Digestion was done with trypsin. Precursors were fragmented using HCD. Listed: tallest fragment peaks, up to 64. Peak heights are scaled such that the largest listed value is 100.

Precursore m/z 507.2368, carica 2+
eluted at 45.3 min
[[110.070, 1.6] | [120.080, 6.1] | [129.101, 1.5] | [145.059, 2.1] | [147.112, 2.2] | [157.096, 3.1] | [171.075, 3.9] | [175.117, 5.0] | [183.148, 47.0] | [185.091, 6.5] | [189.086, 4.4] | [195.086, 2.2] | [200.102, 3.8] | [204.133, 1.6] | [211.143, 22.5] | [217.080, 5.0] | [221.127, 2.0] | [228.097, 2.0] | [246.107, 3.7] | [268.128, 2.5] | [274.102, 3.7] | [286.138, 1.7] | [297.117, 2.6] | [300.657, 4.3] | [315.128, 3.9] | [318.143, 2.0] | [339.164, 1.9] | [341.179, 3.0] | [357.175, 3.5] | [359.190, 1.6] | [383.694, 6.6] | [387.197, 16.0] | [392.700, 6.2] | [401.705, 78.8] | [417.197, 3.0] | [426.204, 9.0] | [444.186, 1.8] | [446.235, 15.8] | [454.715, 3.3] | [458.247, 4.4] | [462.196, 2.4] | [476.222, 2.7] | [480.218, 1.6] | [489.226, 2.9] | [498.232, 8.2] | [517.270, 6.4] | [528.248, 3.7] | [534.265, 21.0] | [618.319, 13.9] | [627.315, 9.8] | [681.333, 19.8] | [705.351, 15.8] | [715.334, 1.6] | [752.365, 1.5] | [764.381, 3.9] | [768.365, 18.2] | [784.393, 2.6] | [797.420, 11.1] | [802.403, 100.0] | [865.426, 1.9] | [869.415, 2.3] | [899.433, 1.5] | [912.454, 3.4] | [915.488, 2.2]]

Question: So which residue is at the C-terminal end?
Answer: Arginine [R].

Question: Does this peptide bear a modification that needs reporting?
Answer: None to report.

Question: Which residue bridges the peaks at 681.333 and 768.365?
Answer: Measured gap 87.032 versus residue mass 87.032: a match to serine (S).

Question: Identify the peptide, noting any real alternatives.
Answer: SGTSFFPDR (prob. 99%)

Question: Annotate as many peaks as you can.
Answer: y4 at 534.265, y5 at 681.333, y6 at 768.365, y3 at 387.197, y7-H2O++ at 426.204, precursor-H2O++ at 498.232, Imm-F at 120.080, y1 at 175.117, b4-H2O at 315.128, b3 at 246.107, y8-H2O++ at 454.715, b5-H2O at 462.196, y7 at 869.415, b2 at 145.059, b3-H2O at 228.097
Likely interfering peptide: TDGIVSYMK (2+), giving y1 at 147.112, b2 at 217.080, b3 at 274.102, y4 at 528.248, y5 at 627.315, y7 at 797.420